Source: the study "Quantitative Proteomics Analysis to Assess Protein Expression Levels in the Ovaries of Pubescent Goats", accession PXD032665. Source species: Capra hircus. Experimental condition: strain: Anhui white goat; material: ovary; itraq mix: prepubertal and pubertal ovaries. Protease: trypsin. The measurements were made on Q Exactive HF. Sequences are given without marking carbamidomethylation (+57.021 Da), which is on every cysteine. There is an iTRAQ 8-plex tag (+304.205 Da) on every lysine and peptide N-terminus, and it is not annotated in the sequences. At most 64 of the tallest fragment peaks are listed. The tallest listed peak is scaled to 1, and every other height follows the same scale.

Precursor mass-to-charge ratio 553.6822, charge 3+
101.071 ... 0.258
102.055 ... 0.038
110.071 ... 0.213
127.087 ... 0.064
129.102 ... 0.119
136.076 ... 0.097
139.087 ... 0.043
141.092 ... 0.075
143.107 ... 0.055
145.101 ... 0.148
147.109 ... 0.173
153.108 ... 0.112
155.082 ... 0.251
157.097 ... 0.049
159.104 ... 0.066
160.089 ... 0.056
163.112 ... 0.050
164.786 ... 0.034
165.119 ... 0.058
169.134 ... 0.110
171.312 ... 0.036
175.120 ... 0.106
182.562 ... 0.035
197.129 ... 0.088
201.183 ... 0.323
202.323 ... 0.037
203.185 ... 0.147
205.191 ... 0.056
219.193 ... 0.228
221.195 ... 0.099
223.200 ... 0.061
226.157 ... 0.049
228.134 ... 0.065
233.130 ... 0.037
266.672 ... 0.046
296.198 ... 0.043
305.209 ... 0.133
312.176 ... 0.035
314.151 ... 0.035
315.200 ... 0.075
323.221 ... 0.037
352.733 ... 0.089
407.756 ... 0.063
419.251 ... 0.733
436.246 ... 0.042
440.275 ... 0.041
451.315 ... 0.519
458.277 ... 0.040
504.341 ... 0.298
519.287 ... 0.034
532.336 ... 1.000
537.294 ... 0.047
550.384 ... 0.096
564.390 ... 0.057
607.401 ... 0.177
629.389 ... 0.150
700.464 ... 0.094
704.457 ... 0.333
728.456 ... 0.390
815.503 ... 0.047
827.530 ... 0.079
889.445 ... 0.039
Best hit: NLPVVQPGVK
Estimated probability: 99%
Precursor error: -5.6 ppm; Backbone bonds with an ion: 9 of 9; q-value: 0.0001
What each peak is: immonium Q at 101.071, internal-PG-28 at 127.087, internal-GV-28 at 129.102, internal-PG at 155.082, internal-GV at 157.097, internal-PV-28 at 169.134, internal-PV at 197.129, internal-VQ at 228.134, cleaved tag at 305.209, y4^2+ at 352.733, b1 at 419.251, y1 at 451.315, a2 at 504.341, b2 at 532.336, y2 at 550.384, y3 at 607.401, b3 at 629.389, a4 at 700.464, y4 at 704.457, b4 at 728.456, b5 at 827.530